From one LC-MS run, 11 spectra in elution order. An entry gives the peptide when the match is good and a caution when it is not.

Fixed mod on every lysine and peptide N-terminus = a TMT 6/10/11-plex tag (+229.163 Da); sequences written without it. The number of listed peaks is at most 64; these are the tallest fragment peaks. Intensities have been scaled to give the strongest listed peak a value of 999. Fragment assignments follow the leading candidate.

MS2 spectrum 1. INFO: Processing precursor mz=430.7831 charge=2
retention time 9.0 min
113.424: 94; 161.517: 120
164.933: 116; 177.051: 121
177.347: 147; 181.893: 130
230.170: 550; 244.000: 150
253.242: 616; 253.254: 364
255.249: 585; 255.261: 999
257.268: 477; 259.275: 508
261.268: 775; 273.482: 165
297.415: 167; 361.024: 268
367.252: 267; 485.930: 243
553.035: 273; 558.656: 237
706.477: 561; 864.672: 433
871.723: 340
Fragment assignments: none
ID: no reliable match

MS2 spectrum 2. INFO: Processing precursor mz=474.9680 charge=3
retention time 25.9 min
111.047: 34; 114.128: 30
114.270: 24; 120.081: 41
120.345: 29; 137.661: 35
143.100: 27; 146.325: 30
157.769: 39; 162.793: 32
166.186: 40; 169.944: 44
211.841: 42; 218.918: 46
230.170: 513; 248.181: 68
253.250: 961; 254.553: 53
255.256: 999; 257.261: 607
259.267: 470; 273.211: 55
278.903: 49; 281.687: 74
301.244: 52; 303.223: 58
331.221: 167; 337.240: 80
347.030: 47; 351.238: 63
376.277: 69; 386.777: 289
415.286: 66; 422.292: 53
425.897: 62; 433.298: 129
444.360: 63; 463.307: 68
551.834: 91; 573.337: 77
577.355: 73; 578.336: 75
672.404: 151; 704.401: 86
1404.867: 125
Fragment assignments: none
ID: unidentified

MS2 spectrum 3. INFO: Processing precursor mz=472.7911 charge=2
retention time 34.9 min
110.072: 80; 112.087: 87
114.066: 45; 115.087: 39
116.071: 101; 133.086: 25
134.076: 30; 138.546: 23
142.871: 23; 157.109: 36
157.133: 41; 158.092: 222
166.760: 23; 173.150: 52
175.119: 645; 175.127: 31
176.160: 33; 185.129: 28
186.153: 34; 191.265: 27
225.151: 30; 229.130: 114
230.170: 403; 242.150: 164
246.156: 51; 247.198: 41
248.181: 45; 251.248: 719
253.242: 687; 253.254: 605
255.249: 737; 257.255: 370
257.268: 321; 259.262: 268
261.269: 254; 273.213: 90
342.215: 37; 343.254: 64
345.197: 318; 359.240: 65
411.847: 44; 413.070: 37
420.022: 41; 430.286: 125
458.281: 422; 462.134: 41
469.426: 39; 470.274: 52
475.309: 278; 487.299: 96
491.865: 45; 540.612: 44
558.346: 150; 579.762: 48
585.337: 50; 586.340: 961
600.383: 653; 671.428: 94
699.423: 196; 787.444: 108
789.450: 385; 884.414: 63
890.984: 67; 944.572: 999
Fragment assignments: none
ID: no peptide assigned

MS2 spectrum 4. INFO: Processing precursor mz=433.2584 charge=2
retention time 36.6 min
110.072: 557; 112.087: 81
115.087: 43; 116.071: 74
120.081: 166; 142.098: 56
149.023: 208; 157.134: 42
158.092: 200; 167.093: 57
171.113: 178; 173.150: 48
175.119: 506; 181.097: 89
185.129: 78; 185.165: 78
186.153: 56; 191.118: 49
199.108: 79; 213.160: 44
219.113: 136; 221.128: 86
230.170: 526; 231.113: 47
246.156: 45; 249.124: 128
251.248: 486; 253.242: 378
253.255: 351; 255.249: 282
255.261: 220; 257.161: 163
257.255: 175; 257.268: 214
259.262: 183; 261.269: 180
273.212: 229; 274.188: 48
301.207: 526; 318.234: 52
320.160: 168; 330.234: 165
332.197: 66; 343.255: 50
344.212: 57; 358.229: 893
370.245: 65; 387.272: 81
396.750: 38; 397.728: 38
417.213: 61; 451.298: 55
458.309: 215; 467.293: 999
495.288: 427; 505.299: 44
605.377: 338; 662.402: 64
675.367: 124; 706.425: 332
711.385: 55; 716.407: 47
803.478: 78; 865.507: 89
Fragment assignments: none
ID: no reliable match

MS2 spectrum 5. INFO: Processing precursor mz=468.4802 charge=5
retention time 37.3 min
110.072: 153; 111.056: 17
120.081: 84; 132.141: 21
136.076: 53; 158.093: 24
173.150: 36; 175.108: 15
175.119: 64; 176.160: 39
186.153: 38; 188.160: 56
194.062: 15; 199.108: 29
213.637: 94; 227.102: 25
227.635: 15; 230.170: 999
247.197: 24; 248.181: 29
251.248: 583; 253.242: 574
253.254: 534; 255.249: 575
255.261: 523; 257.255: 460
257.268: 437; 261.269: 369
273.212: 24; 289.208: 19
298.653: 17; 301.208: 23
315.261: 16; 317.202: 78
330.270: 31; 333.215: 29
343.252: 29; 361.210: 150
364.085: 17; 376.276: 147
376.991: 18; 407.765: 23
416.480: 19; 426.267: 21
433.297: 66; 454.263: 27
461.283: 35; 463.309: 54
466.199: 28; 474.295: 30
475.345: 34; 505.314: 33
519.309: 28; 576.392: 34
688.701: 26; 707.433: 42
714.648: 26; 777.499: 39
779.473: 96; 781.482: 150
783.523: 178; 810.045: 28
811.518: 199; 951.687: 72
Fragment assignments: 376.276 is y(1) +K, 433.297 is y(2) +G, 317.202 is b(1) +S, 454.263 is b(2) +H, 227.635 is b(2)^2+, 811.518 is b(3) +K, 519.309 is b(5)^2+ +PE, 289.208 is a(1), 426.267 is a(2), 783.523 is a(3), 110.072 is Imm-H, 120.081 is Imm-F, 136.076 is Imm-Y, 230.170 is whole tag
ID: SHKPEYSNKFGK
Confidence: 75%
Other possibilities: none

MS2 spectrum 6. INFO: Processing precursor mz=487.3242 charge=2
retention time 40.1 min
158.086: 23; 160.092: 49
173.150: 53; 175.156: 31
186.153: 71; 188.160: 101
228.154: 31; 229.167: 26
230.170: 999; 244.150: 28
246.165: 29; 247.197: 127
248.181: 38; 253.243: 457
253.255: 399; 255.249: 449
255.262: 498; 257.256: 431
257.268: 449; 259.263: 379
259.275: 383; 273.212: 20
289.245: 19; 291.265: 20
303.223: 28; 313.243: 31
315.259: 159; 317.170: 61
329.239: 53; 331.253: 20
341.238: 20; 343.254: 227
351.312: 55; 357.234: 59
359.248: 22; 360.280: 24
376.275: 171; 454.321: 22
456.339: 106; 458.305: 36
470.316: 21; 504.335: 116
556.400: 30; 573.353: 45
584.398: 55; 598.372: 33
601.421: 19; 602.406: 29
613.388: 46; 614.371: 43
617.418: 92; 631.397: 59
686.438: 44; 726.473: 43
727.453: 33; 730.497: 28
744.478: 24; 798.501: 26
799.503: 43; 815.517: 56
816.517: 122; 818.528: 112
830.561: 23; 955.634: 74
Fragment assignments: none
ID: unknown

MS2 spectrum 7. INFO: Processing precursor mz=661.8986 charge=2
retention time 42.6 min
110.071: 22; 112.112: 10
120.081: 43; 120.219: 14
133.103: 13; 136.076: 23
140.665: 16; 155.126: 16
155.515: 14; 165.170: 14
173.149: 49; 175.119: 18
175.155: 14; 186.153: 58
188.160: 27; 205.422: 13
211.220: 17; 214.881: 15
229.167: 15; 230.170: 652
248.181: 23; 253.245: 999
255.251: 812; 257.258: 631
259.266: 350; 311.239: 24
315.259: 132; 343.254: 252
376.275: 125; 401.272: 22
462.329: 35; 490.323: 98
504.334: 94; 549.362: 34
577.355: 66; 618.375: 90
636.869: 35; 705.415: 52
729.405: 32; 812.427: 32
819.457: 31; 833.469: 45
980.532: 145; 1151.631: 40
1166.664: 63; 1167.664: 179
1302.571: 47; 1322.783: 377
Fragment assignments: 376.275 is y(1) +K, 504.334 is y(3) +GA, 618.375 is y(4) +N, 833.469 is y(6) +SQ, 980.532 is y(7) +F, 343.254 is b(1) +L, 490.323 is b(2) +F, 577.355 is b(3) +S, 705.415 is b(4) +Q, 819.457 is b(5) +N, 729.405 is y(5)-17, 315.259 is a(1), 462.329 is a(2), 549.362 is a(3), 1322.783 is precursor, 120.081 is Imm-F, 230.170 is whole tag
ID: LFSQNGAK
Confidence: 90%
Other possibilities: none
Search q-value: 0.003

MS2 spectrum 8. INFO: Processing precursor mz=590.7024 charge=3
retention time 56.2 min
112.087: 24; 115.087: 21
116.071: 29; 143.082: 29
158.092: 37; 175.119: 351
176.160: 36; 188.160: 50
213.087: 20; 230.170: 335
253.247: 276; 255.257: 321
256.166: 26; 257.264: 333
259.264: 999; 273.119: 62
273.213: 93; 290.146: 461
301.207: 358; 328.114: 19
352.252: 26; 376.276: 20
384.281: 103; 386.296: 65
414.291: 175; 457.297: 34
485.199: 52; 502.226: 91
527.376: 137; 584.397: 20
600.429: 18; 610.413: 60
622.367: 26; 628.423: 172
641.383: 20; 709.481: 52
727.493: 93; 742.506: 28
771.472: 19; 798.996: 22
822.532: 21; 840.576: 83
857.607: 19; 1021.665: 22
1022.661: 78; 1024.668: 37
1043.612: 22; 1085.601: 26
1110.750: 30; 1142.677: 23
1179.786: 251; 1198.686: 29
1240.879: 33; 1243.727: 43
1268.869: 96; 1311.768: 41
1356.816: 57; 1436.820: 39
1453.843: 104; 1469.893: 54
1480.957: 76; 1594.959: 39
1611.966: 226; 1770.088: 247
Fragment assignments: 175.119 is y(1) +R, 1243.727 is y(9), 622.367 is y(9)^2+, 1356.816 is y(10) +L, 1469.893 is y(11) +I, 301.207 is b(1) +A, 414.291 is b(2) +I, 527.376 is b(3) +L, 158.092 is y(1)-17, 273.213 is a(1), 386.296 is a(2), 1770.088 is precursor, 256.166 is int. GVV, 641.383 is int. KEPG, 112.087 is Imm-R-17, 230.170 is whole tag
ID: AILEKEPGVVTR
Confidence: 50%
Other possibilities: none

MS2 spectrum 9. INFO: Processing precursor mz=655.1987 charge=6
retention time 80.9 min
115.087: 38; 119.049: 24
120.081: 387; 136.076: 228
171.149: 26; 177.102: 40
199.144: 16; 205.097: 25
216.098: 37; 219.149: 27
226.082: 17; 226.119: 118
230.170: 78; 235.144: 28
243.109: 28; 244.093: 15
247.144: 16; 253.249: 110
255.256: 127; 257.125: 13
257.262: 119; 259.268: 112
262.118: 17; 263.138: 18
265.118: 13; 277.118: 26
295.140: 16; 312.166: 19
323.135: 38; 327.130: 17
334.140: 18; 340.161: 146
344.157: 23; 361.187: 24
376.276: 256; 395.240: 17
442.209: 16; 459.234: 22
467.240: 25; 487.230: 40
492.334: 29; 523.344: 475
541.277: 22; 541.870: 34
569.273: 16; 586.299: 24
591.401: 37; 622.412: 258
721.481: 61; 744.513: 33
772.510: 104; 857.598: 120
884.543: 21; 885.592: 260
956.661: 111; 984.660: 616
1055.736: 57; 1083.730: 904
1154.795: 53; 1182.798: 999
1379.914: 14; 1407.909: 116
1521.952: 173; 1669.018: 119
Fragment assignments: none
ID: unassigned

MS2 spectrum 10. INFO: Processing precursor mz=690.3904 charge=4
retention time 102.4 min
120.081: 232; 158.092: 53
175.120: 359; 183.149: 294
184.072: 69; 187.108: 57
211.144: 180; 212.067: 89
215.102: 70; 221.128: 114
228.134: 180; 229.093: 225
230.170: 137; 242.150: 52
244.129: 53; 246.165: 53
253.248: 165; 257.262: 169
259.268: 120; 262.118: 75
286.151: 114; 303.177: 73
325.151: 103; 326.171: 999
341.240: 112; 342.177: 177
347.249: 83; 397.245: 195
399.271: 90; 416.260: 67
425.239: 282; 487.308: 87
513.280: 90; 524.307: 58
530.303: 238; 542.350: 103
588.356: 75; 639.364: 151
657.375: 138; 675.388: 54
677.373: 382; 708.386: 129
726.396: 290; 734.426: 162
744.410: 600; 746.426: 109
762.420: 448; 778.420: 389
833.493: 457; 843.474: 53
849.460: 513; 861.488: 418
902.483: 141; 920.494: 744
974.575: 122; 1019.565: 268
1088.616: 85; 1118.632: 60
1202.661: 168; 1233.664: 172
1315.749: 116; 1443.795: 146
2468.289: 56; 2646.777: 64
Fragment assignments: none
ID: unknown

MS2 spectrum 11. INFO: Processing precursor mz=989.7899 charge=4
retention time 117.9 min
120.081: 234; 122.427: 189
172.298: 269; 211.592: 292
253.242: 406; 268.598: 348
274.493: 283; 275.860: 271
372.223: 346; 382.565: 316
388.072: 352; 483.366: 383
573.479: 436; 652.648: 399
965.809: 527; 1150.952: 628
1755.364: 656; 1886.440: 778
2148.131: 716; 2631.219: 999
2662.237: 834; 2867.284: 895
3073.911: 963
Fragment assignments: none
ID: unidentified

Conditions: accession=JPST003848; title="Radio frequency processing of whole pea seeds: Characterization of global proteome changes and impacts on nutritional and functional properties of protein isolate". Species: Lathyrus oleraceus subsp. oleraceus. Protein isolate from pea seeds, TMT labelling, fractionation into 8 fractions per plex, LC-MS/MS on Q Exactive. Recorded for this sample: material: seed protein isolate. Cleavage enzyme: trypsin. The spectra were recorded on Q Exactive.